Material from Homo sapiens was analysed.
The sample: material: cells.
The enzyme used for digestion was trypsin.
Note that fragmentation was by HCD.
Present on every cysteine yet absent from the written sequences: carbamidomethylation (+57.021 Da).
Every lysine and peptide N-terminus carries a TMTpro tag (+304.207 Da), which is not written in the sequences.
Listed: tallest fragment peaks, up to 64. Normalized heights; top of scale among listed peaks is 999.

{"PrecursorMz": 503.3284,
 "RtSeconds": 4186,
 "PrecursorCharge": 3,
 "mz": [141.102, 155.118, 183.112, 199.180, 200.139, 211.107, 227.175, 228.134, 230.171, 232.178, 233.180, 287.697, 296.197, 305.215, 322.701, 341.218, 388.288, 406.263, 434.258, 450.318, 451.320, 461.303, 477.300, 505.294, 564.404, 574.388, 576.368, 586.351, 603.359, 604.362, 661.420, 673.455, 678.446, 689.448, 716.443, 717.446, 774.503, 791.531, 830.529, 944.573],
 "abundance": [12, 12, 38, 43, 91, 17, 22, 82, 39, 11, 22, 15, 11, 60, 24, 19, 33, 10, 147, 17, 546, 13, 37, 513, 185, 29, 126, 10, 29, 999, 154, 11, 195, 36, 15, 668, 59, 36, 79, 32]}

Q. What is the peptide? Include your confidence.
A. EAVLLNLK
How sure: 99%
Alternative assignments: none

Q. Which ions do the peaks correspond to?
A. 451.320 (y1), 564.404 (y2), 678.446 (y3), 791.531 (y4), 434.258 (b1), 505.294 (b2), 604.362 (b3), 717.446 (b4), 830.529 (b5), 944.573 (b6), 661.420 (y3-NH3), 774.503 (y4-NH3), 586.351 (b3-H2O), 406.263 (a1), 477.300 (a2), 576.368 (a3), 689.448 (a4), 199.180 (internal LL-CO), 200.139 (internal LN-CO), 227.175 (internal LL), 228.134 (internal LN), 341.218 (internal LLN), 305.215 (tag ion)

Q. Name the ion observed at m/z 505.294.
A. The m/z 505.294 peak is b2, meaning the first 2 residues (EA), charge 1+.

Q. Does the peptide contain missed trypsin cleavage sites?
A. No.

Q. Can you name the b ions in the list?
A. b1, b2, b3, b4, b5 and b6.